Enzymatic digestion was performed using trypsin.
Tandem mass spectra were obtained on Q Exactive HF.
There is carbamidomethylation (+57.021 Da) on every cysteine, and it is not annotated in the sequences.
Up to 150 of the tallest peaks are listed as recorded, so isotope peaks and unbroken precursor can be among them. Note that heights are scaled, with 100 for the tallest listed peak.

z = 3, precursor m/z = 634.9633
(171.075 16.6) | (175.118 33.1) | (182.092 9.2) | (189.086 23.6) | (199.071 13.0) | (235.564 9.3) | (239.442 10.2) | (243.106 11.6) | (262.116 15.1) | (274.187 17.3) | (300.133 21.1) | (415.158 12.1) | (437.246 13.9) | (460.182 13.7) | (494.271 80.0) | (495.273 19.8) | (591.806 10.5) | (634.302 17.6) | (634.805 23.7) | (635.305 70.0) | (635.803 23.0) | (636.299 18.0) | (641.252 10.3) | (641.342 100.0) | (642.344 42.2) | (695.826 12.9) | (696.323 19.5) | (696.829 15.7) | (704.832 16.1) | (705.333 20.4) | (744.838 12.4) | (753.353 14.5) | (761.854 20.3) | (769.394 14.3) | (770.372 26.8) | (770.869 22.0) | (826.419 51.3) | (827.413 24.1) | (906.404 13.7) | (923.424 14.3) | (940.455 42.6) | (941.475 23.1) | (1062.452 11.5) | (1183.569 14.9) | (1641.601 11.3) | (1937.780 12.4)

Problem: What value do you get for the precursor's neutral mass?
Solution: It is 1901.868 Da, since (m/z − 1.00728) × 3 gives that value.

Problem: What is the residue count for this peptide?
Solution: Length: 16 residues.

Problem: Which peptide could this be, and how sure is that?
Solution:
1. ESFNQDNKNGQFGYVR	high, 99%

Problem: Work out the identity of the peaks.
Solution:
- 175.118: y1+
- 189.086: a2+
- 199.071: b2-H2O+
- 262.116: int FN
- 274.187: y2+
- 437.246: y3+
- 460.182: b4-H2O+
- 494.271: y4+
- 495.273: y4+ isotope
- 591.806: y10++
- 641.342: y5+
- 642.344: y5+ isotope
- 704.832: y12-NH3++
- 705.333: y12-NH3++ isotope
- 761.854: y13-NH3++
- 769.394: y6+
- 770.372: y13++
- 770.869: y13++ isotope
- 826.419: y7+
- 923.424: y8-NH3+
- 940.455: y8+

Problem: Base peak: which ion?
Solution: Identity of m/z 641.342: y5+ - the last 5 residues (FGYVR), charge 1+.

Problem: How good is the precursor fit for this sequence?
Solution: The expected m/z is 634.9625, making the error +1.3 ppm.

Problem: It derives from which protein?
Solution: Lipoprotein (BATR1942_13985, A0ABM5M0W3), residues 48 to 63.